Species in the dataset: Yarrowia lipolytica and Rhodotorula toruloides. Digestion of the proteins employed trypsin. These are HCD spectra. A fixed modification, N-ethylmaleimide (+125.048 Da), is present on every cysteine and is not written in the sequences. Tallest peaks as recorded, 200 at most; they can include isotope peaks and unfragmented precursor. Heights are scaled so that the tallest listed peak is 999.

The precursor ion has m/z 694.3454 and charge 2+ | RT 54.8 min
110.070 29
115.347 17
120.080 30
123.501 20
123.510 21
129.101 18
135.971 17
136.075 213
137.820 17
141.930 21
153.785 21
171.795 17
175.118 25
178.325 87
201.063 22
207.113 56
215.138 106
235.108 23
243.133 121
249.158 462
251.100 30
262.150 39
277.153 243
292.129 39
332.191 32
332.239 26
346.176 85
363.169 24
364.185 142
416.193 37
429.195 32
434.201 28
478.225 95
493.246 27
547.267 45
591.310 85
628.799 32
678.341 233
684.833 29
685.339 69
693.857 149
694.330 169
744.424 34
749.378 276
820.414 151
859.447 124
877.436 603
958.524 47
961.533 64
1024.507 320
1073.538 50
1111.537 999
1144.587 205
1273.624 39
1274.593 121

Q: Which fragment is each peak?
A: 175.118 y1 +R | 262.150 y2 +S | 478.225 y4 +SE | 591.310 y5 +L | 678.341 y6 +S | 749.378 y7 +A | 820.414 y8 +A | 877.436 y9 +G | 1024.507 y10 +F | 1111.537 y11 +S | 1274.593 y12 +Y | 277.153 b2 +IY | 364.185 b3 +S | 547.267 y11-18^2+ | 628.799 y12-18^2+ | 346.176 b3-18 | 493.246 b4-18 | 249.158 a2 | 685.339 precursor-18^2+ | 207.113 int. SF-28 | 235.108 int. SF | 251.100 int. YS | 292.129 int. SFG | 120.080 Imm-F | 136.075 Imm-Y

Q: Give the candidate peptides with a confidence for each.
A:
1) IYSFGAASLSESR, 99%

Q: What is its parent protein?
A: BY PROTMAP: gi|342320351|gb|EGU12292.1| putative Tubulin binding protein [Rhodotorula glutinis ATCC 204091] (FGENESH: predicted gene_18.55, A0A0K3CRB4, Rhodotorula toruloides), residues 1909 to 1921; number of other genes with the same peptide: 3.

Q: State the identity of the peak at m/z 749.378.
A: For m/z 749.378, the assignment is y7: the last 7 residues (ASLSESR), charge 1+.

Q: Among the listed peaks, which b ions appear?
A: b2 and b3.

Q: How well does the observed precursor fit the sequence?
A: The expected m/z is 694.3462, making the error -1.2 ppm.